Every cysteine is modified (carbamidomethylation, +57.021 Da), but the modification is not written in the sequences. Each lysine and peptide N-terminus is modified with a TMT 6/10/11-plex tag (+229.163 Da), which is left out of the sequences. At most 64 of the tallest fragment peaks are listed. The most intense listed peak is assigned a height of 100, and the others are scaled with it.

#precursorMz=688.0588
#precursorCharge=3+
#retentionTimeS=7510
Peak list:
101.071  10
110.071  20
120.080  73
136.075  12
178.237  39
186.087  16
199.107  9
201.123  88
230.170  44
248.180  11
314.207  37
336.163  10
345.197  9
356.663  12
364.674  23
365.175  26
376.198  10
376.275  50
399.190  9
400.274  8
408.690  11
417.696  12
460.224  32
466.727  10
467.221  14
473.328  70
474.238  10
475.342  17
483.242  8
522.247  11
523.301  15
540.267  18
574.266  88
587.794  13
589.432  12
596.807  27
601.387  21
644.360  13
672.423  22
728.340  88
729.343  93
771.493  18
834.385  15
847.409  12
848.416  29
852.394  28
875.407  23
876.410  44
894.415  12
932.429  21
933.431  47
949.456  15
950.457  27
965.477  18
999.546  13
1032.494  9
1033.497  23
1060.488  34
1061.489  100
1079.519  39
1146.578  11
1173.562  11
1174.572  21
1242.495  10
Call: EMSSSTLNLVVAGAPK [99%]
Modified residues: only the fixed ones; Chemical formula: C84[13C]8H158N20[15N]2O28S; Mass error: -0.0 ppm; Share of listed intensity explained: 19%; Bonds covered: 8 of 15; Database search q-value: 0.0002; Source protein: polyribonucleotide nucleotidyltransferase (PNPT1, A0ABI7VQZ0); Location: 192-207; Precursor neutral mass: 2061.155 Da; Order taken from the database: E1-T6, L9-V10, G13-A14
Peak identities:
* 230.170 = cleaved tag
* 376.275 = y1
* 473.328 = y2
* 601.387 = y4
* 672.423 = y5
* 771.493 = y6
* 834.385 = b6-H2O
* 852.394 = b6
* 965.477 = b7
* 1079.519 = b8

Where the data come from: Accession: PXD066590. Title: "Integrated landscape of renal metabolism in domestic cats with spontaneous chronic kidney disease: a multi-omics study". Sample species: Felis catus. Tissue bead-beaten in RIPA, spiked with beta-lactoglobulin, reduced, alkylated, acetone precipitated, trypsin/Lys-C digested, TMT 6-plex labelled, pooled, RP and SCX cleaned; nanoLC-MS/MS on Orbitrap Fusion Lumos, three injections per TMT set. Sample details: material: kidney cortex. Digestion protease: trypsin. Instrument | Orbitrap Fusion Lumos.